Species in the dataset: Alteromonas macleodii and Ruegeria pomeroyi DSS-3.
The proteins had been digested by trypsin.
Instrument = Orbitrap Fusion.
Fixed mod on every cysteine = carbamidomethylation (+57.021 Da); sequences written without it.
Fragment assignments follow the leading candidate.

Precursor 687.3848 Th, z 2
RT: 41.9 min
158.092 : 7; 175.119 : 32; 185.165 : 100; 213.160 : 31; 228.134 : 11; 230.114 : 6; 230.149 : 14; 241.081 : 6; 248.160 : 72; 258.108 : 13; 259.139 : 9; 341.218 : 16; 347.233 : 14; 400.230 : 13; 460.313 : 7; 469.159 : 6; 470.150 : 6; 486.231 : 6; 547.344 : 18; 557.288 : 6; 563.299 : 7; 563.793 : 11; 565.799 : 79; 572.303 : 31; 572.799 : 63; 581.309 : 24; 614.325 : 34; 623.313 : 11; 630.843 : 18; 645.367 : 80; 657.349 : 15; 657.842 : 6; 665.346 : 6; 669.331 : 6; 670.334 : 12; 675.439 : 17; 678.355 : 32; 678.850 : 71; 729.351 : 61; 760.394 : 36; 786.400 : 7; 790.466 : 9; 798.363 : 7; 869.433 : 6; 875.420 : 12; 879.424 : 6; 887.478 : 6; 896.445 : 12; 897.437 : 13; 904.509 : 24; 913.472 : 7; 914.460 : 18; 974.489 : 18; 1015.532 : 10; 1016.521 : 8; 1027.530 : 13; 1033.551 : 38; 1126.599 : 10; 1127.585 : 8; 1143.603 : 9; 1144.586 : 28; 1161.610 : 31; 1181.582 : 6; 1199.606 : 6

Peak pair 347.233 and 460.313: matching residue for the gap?
The distance between the peaks is 113.080, which fits the residue mass of leucine or isoleucine (L/I), 113.084.

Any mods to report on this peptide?
No.

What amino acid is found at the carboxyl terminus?
The residue is lysine (K).

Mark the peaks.
185.165 (a2), 213.160 (b2), 228.134 (int(VQ)), 230.114 (int(QE-CO)), 230.149 (y2-H2O), 248.160 (y2), 258.108 (int(QE)), 341.218 (b3), 347.233 (y3), 460.313 (y4), 547.344 (y5), 572.303 (y10-H2O^2+), 572.799 (y10-NH3^2+), 581.309 (y10^2+), 630.843 (y11^2+), 675.439 (y6), 790.466 (y7), 887.478 (y8-NH3), 896.445 (b8-H2O), 897.437 (b8-NH3), 904.509 (y8), 914.460 (b8), 1015.532 (y9-H2O), 1016.521 (y9-NH3), 1033.551 (y9), 1126.599 (b10), 1143.603 (y10-H2O), 1144.586 (y10-NH3), 1161.610 (y10)

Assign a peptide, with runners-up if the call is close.
LVQENDKSLVTK
ID confidence: 99%
Probable co-eluting peptide: KDRVDDALNATR/2 at m/z 687.36, with 175.119 (y1), 400.230 (b3), 614.325 (b5), 645.367 (y6), 729.351 (b6), 760.394 (y7), 875.420 (y8), 913.472 (b8), 974.489 (y9), 1199.606 (b11)